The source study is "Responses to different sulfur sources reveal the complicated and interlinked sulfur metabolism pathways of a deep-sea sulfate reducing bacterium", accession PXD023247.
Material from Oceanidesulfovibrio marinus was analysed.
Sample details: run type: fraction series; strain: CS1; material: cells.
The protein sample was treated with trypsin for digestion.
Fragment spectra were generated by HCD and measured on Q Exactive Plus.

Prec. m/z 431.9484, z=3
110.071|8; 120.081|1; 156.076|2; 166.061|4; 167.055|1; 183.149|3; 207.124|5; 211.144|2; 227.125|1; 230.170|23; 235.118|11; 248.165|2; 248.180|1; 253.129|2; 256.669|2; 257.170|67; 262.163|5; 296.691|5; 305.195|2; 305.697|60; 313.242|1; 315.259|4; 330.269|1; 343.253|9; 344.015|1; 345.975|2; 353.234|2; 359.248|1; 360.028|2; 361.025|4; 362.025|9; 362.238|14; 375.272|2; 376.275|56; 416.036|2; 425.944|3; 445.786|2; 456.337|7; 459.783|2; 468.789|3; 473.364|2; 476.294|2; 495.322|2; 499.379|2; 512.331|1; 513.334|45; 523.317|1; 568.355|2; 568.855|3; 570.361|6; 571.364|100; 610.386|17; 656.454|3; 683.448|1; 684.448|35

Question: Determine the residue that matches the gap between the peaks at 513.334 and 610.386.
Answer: A gap of 97.052 fits proline (P), residue mass 97.053.

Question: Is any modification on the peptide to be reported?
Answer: Yes. Present: a TMT 6/10/11-plex tag on the N-terminus and a TMT 6/10/11-plex tag on K7.

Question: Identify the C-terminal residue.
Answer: Lysine [K].

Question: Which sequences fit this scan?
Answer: [+229.1629]-ILDLPHK[+229.1629]
Conf.: 0.99

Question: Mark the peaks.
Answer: 110.071 = imm. H, 183.149 = internal-LP-CO, 207.124 = internal-PH-CO, 211.144 = internal-LP, 230.170 = cleaved tag, 235.118 = internal-PH, 257.170 = y2 2+, 305.697 = y3 2+, 315.259 = a1, 343.253 = b1, 359.248 = y1-NH3, 362.238 = y4 2+, 376.275 = y1, 425.944 = parent-H2O 3+, 456.337 = b2, 459.783 = b6 2+, 476.294 = y6 2+, 495.322 = y2-H2O, 513.334 = y2, 571.364 = b3, 610.386 = y3, 656.454 = a4, 684.448 = b4

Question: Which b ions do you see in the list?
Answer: b1, b2, b3, b4 and b6.

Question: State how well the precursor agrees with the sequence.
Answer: Calculation gives m/z 431.9480, hence an error of +0.9 ppm.